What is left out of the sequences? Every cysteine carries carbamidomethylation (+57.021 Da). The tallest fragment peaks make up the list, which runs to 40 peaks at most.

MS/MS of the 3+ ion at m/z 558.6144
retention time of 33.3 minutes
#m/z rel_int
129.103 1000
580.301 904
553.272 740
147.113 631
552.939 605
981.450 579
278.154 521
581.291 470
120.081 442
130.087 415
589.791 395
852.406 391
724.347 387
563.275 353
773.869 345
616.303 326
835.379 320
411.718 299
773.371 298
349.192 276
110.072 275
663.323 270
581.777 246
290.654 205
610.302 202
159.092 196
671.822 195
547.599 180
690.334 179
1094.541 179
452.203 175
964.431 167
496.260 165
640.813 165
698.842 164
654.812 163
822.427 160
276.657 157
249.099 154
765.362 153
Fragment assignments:
110.072	immonium H
120.081	immonium F
129.103	y1-H2O
130.087	y1-NH3
147.113	y1
159.092	immonium W
278.154	y2
290.654	b4 2+
349.192	y3
411.718	b6 2+
452.203	internal WQH
496.260	y4
552.939	prec-NH3 3+
553.272	prec-NH3 3+ isotope
563.275	b4-NH3
580.301	b4
589.791	b9 2+
610.302	y5
616.303	y10 2+
654.812	b10-NH3 2+
663.323	b10 2+
671.822	y11-NH3 2+
690.334	b11-NH3 2+
698.842	b11 2+
724.347	y6
773.371	y12 2+
773.869	y12 2+ isotope
822.427	b6
835.379	y7-NH3
852.406	y7
964.431	y8-NH3
981.450	y8
1094.541	y9
Proposed peptide: KWQHLEQNNFAMK
Conf.: 99%
Chemical formula: C75H112N22O20S | Mass error: +4.2 ppm | Matched intensity: 89% | Bonds covered: 11 of 12 | Organism: Homo sapiens | Order not fixed by the main ion series: W2-Q3

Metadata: The sample derives from Homo sapiens. Peptides were produced with trypsin as the protease. Dissociation method: HCD.